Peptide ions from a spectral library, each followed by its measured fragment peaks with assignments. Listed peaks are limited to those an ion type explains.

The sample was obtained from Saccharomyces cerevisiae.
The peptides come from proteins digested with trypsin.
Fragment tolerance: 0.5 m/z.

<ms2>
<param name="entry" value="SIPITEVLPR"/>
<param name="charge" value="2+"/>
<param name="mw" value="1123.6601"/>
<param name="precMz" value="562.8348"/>
<Mz>272.2 298.2 357.8 385.3 386.3 393.3 453.8 462.8 484.4 613.4 614.4 714.5 715.4 809.4 827.5 828.5 924.6 925.6</Mz>
<intensity>3 3 5 14 2 3 19 100 11 21 4 90 35 2 21 10 37 13</intensity>
<annotation>"y(2)" "b(3)" "y(6)^2" "y(3)" "y(3) 13C" "b(4)-H2O" "y(8)-H2O^2" "y(8)^2" "y(4)" "y(5)" "y(5) 13C" "y(6)" "y(6) 13C" "y(7)-H2O" "y(7)" "y(7) 13C" "y(8)" "y(8) 13C"</annotation>
</ms2>
Confidence: confident, 99%

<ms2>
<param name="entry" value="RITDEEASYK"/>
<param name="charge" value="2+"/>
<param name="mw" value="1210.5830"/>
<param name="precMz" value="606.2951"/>
<Mz>310.2 397.2 468.3 469.3 486.3 487.3 615.3 744.4 745.4 797.4 815.4 816.3 884.4 902.5 903.4 942.4 1065.5</Mz>
<intensity>17 32 19 19 100 34 87 75 40 17 66 19 39 53 24 39 18</intensity>
<annotation>"y(2)" "y(3)" "y(4) or b(4)-H2O" "b(4)-NH3" "b(4)" "b(4) 13C" "b(5)" "b(6)" "b(6) 13C" "b(7)-H2O" "b(7)" "b(7) 13C" "b(8)-H2O" "b(8)" "b(8) 13C" "y(8)" "b(9)"</annotation>
</ms2>
Confidence: confident, 99%

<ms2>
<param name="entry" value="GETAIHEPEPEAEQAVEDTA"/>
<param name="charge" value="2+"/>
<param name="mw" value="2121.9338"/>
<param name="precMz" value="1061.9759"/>
<Mz>306.2 359.2 435.2 516.3 534.3 595.8 605.3 609.3 733.4 738.4 795.4 844.4 844.9 862.4 909.4 964.5 965.5 967.0 1017.5 1044.5 1053.0</Mz>
<intensity>17 14 64 24 87 13 79 15 13 55 55 15 67 13 13 55 29 72 100 13 23</intensity>
<annotation>"y(3)" "b(4)" "y(4)" "y(5)-H2O" "y(5)" "b(11)^2" "y(6)" "b(6)" "y(7)" "b(7)" "b(15)^2" "y(8)-H2O" "b(16)^2" "y(8)" "b(17)^2 or y(17)-H2O^2" "b(9)" "b(9) 13C" "b(18)^2" "b(19)^2" "y(10)-H2O" "prec-H2O^2"</annotation>
</ms2>
Confidence: confident, 99%

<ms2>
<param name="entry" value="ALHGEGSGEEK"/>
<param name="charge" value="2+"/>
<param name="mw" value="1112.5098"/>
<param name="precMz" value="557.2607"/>
<Mz>258.2 276.2 304.2 322.2 379.2 444.3 462.3 465.2 521.8 589.4 590.4 606.3 717.3 735.4 792.4 793.4 838.4 929.4 967.4</Mz>
<intensity>3 8 3 10 3 3 7 100 13 8 2 10 3 8 60 22 8 5 4</intensity>
<annotation>"y(2)-H2O" "y(2)" "b(3)-H2O" "b(3)" "b(4)" "y(4)-H2O" "y(4)" "y(9)^2" "y(10)^2" "y(6)-NH3" "y(6)-NH3 13C" "y(6)" "y(7)-H2O" "y(7)" "y(8)" "y(8) 13C" "b(9)" "y(9)" "b(10)"</annotation>
</ms2>
Confidence: confident, 99%